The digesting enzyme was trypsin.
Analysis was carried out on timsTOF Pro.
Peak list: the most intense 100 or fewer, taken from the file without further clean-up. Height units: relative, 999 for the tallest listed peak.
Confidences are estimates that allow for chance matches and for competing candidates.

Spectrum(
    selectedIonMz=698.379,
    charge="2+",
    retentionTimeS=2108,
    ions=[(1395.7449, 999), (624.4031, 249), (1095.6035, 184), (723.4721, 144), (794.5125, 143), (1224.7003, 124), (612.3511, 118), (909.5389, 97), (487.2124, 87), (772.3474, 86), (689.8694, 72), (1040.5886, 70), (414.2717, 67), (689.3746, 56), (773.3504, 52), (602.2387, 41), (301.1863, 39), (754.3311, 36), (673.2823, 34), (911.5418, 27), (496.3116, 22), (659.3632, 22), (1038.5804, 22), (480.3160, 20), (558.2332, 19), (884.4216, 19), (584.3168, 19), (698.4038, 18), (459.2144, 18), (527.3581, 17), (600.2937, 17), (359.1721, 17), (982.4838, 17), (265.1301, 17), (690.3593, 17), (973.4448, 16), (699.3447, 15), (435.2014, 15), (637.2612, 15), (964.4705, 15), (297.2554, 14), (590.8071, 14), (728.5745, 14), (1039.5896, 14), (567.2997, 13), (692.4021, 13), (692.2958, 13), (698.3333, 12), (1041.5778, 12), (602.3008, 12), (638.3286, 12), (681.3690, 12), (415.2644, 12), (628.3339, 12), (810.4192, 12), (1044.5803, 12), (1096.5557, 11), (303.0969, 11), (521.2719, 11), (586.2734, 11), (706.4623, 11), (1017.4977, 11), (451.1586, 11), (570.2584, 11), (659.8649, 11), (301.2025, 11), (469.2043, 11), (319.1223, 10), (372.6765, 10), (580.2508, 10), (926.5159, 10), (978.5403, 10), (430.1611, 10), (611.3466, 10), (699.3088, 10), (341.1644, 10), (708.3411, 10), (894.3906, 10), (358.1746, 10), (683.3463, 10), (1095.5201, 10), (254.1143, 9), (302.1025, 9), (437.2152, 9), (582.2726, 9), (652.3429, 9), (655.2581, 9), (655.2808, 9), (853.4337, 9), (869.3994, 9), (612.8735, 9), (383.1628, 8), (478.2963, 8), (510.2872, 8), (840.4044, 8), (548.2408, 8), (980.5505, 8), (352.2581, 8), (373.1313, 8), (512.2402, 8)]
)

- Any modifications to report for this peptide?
  No, nothing to report.

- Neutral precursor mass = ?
  1394.743 Da. Working: subtract the proton mass 1.00728 from the m/z, then multiply by 2.

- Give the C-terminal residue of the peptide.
  K, lysine.

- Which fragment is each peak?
  y3 301.1863
b4 358.1746
y4 414.2717
b9^2 435.2014
b5-H2O 469.2043
b5 487.2124
y5 527.3581
b6 602.2387
y12^2 612.3511
y6 624.4031
b7-H2O 655.2581
b7 673.2823
precursor-H2O^2 689.3746
precursor-NH3^2 689.8694
y7 723.4721
b8-H2O 754.3311
b8 772.3474
b8 iso1 773.3504
y8 794.5125
b9 869.3994
y9 909.5389
b10-H2O 964.4705
b10 982.4838
y10 1038.5804
y10 iso1 1039.5896
y11 1095.6035
precursor 1395.7449

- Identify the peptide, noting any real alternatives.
  1. GDKGEDAVPIIGPK, high, 99%

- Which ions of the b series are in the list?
  b4, b5, b6, b7, b8, b9 and b10.

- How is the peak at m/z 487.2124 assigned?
  m/z 487.2124 is due to b5, that is, the first 5 residues (GDKGE), charge 1+.